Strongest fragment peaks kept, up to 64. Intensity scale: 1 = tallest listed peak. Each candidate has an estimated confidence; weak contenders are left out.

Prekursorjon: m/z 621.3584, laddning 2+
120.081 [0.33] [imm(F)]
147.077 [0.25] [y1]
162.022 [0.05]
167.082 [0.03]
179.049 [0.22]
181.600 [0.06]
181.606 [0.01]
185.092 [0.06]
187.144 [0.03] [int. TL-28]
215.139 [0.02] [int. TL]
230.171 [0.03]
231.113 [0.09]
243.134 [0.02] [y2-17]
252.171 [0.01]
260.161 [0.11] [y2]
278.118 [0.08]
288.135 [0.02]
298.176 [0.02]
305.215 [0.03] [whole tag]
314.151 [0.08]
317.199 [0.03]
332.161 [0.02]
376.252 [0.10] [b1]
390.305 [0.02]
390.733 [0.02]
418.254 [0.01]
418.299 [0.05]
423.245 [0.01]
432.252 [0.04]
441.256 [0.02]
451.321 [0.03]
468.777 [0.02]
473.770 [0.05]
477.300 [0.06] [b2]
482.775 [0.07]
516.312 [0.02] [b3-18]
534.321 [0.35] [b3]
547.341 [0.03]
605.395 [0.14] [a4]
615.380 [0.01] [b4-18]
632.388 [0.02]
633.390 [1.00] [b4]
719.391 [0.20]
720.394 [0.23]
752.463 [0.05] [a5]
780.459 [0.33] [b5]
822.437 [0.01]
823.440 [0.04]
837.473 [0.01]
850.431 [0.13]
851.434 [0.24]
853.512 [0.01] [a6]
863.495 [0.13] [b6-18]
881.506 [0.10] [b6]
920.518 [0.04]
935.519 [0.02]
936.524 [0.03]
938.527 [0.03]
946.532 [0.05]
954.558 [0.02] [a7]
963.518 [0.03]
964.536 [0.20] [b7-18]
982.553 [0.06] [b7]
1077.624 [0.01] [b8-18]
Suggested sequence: (tmtpro)-ATGVFTTLQ
Assignment confidence: 99%
Mods: a TMTpro tag on the N-terminus | Theoretical neutral mass: 1240.6988 Da | Share of listed intensity explained: 60% | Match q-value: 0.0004 | Protein: Fibronectin (Fn1, P11276) | Organism: Mus musculus | Precursor neutral mass: 1240.702 Da | Peptide ends: one end was not made by the enzyme | Residues the ladder does not order: none

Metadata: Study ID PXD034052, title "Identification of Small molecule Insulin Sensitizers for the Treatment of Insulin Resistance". This sample is of Mus musculus origin. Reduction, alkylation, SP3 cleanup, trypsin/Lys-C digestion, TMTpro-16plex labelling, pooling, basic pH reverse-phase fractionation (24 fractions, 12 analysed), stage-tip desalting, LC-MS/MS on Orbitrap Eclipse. Digestion was done with trypsin. For these measurements the instrument was Orbitrap Eclipse and fragmentation was done by HCD.